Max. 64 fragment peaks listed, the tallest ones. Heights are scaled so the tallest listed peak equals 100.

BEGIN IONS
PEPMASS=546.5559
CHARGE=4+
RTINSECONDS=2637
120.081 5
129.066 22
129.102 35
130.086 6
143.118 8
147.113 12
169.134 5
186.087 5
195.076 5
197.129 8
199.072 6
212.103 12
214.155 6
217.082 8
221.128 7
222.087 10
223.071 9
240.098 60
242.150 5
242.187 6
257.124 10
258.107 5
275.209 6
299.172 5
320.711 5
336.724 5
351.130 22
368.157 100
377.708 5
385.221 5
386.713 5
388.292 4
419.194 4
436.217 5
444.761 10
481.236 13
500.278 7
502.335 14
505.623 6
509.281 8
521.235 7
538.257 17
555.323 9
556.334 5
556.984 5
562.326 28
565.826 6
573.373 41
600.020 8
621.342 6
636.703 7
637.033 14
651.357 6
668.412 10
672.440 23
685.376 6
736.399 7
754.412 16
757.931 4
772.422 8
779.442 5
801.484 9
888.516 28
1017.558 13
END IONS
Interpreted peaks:
m/z 368.157: b3-H2O
m/z 240.098: b2-H2O
m/z 573.373: y5
m/z 129.102: y1-H2O
m/z 888.516: y8
m/z 562.326: y15 3+
m/z 672.440: y6
m/z 538.257: b5-H2O
m/z 502.335: y4
m/z 481.236: b4-H2O
m/z 1017.558: y9
m/z 147.113: y1
m/z 257.124: QQ internal
m/z 444.761: y8 2+
m/z 801.484: y7
m/z 217.082: ES internal
m/z 509.281: y9 2+
m/z 600.020: y16 3+
m/z 500.278: y9-H2O 2+
m/z 130.086: y1-NH3
m/z 275.209: y2
m/z 565.826: y10 2+
m/z 685.376: y12-NH3 2+
m/z 621.342: y11-NH3 2+
m/z 505.623: y13 3+
m/z 242.187: LK internal
m/z 214.155: QL-CO internal
m/z 199.072: ES-H2O internal
m/z 779.442: b7-H2O
m/z 258.107: b2
m/z 336.724: y6 2+
m/z 385.221: KQQ internal
m/z 299.172: QLG internal
m/z 186.087: AN internal
m/z 242.150: QL internal
m/z 757.931: y13 2+
m/z 388.292: y3
Sequence: EQQLGLKQQIESEVANLKK, probability 0.99
Formula: C94H163N27O32; Precursor mass error: -0.6 ppm; Intensity explained: 70%; Bonds covered: 14 of 18; Protein: COP9 signalosome complex subunit 7a (COPS7A, Q9UBW8); Position in protein: 200-218; Protein's organism: Homo sapiens; Precursor neutral mass: 2182.194 Da; Residues the ladder does not order: E1-Q2, G5-L6, K7-Q9

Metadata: Sample from Homo sapiens. The digesting enzyme was trypsin. Frag. method: HCD.